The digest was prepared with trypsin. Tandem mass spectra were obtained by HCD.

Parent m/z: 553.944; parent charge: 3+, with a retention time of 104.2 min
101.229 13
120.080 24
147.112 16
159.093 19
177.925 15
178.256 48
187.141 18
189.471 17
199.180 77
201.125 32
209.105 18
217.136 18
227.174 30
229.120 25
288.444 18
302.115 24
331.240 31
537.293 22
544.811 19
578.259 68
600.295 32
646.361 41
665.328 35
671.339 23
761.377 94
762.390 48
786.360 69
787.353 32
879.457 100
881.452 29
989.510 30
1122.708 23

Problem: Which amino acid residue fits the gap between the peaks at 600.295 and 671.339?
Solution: Subtraction gives 71.044, which matches the residue mass of alanine (A) (71.037).

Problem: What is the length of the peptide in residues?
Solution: A total of 14 residues.

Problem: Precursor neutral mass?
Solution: Neutral mass: 1658.810 Da; formula: (m/z − 1.00728) × 3.

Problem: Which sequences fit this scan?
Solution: AHPFFADIDWEALK
Confidence: 99%

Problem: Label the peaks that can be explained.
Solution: 147.112 y1, 331.240 y3, 646.361 y5, 761.377 y6, 989.510 y8, 209.105 b2, 600.295 b5, 671.339 b6, 786.360 b7, 881.452 b8-H2O, 120.080 Imm-F, 159.093 Imm-W

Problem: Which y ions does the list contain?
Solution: y1, y3, y5, y6 and y8.

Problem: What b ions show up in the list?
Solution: b2, b5, b6 and b7.

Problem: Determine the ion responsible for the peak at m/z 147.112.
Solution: m/z 147.112 represents y1, namely the last residue (K), charge 1+.

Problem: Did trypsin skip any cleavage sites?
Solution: Missed sites: 0.